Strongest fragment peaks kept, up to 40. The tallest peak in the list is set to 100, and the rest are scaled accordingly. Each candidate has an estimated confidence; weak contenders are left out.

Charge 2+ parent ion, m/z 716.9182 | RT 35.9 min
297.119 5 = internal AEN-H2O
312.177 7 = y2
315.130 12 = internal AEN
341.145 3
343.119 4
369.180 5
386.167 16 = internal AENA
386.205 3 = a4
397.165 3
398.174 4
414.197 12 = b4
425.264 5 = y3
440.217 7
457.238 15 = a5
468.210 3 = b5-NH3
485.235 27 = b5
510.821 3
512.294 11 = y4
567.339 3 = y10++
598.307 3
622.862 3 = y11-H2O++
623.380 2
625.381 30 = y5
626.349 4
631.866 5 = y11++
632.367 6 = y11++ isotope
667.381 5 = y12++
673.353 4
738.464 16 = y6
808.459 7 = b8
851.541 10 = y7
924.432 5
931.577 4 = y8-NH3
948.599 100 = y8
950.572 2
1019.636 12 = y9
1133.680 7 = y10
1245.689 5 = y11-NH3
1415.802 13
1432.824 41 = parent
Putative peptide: VAENAPLILSIHR
Posterior probability: 0.99
PTMs: none
Molecular formula: C64H109N19O18
Calculated mass: 1431.8198 Da
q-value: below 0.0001
Protein match: Adenylosuccinate synthetase (purA, P0C115)
Residues: 99-111
Organism: Brucella abortus
Stretches of unproven order: H12-R13

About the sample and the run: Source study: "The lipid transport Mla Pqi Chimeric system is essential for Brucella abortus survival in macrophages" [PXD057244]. Sampled organism(s): Brucella abortus. Experimental condition: material: cell lysate; extract: Strep-tag affinity pull-down of MpcA (MagStrep XT beads). Peptides were produced with trypsin as the protease. Tandem mass spectra were obtained on timsTOF Pro.